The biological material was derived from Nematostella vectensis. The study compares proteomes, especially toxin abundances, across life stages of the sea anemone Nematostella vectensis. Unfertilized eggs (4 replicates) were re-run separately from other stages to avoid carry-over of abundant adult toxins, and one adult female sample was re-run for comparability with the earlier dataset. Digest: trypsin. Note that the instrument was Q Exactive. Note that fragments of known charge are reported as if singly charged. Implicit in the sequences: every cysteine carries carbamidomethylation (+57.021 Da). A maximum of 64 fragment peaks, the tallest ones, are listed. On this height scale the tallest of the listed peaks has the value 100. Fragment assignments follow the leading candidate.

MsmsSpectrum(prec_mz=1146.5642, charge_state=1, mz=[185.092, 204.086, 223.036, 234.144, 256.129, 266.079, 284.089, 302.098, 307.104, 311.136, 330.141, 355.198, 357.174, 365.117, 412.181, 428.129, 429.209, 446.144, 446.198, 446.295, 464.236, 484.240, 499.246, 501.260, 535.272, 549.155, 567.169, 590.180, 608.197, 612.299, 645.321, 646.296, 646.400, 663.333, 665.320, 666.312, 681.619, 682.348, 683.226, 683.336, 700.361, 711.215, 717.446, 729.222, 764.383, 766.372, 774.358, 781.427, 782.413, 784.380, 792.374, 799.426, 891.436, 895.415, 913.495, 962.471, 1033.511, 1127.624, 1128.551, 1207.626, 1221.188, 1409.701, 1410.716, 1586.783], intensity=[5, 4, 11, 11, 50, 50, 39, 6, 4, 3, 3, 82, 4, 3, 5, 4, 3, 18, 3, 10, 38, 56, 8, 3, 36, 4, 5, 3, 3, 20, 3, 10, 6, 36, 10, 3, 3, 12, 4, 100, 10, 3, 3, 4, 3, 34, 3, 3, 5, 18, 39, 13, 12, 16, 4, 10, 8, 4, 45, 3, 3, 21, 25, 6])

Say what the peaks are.
| m/z | ion |
|---|---|
| 185.092 | b2 |
| 234.144 | y2 |
| 256.129 | b3 |
| 355.198 | b4 |
| 357.174 | internal-VEQ |
| 464.236 | y4 |
| 484.240 | b5 |
| 535.272 | y5 |
| 612.299 | b6 |
| 645.321 | y6-18 |
| 663.333 | y6 |
| 665.320 | b7-18 |
| 666.312 | b7-17 |
| 683.336 | b7 |
| 766.372 | b8-18 |
| 774.358 | y7-18 |
| 784.380 | b8 |
| 792.374 | y7 |
| 891.436 | y8 |
| 895.415 | b9-18 |
| 962.471 | y9 |
| 1033.511 | y10 |
| 1128.551 | prec-18 |

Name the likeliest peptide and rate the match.
(ac)-AAAVEQATESK - confident, 99%